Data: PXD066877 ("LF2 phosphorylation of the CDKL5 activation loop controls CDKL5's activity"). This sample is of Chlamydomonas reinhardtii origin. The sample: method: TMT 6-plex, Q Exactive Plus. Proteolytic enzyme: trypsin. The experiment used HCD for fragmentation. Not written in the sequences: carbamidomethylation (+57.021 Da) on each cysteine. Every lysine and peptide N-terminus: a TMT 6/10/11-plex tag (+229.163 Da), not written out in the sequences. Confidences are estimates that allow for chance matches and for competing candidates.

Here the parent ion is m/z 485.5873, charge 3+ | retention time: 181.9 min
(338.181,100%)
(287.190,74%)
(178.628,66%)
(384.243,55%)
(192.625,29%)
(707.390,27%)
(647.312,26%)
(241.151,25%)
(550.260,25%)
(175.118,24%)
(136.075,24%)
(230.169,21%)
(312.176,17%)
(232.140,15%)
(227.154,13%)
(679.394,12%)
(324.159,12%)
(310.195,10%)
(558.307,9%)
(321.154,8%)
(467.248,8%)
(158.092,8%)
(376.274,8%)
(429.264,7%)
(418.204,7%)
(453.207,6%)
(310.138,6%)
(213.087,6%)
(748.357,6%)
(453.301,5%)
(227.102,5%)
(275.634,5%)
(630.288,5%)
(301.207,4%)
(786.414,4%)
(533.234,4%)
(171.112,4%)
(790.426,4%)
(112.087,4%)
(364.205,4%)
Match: GPPPETPPDYR [very high, 99%]
PTMs: only the fixed ones | Chemical formula: C63[13C]4H100N15[15N]O20 | Mass error: -0.2 ppm | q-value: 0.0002 | Protein: Radial spike protein 8 (RSP8, Q27YU6) | Species: Chlamydomonas reinhardtii | Measured neutral mass: 1453.740 Da | Order not shown by the fragments: P3-E5
Fragment matches:
mz,ion
338.181,y2
287.190,b1
384.243,b2
707.390,b5
647.312,y5
550.260,y4
175.118,y1
136.075,imm Y
230.169,whole tag
679.394,a5
324.159,y5^2
321.154,y2-NH3
158.092,y1-NH3
453.207,y3
310.138,PPD internal
213.087,PD internal
748.357,y6
453.301,a3
227.102,PE internal
275.634,y4^2
630.288,y5-NH3
533.234,y4-NH3
790.426,b6-H2O
112.087,imm R-NH3